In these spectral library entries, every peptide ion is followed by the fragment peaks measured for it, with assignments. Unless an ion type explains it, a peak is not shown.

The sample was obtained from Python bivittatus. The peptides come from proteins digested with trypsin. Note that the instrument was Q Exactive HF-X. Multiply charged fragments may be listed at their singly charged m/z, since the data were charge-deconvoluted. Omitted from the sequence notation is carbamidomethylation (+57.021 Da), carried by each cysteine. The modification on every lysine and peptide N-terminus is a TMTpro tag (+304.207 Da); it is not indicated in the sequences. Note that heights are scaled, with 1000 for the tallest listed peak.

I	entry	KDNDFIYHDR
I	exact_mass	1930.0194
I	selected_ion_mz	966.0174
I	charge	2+
|Ion m/z|Relative intensity|Annotation|
|-----|-----|-----|
|110.0716|76|imm H|
|175.1189|1000|y1|
|290.1456|99|y2|
|305.2140|125|cleaved tag|
|410.1780|77|y3-NH3|
|427.2046|118|y3|
|590.2680|203|y4|
|703.3527|82|y5|
|737.5159|144|b1|
|850.4205|546|y6|
|852.5429|373|b2|
|957.5119|200|p-NH3²⁺|
|1062.4669|125|y8-NH3|
|1079.4895|930|y8|
|1081.6117|610|b4|
|1228.6802|187|b5|
|1313.7679|67|a6|
|1341.7655|269|b6|
|1504.8265|249|b7|
|1756.9092|151|b9|
Confidence: very high, 99%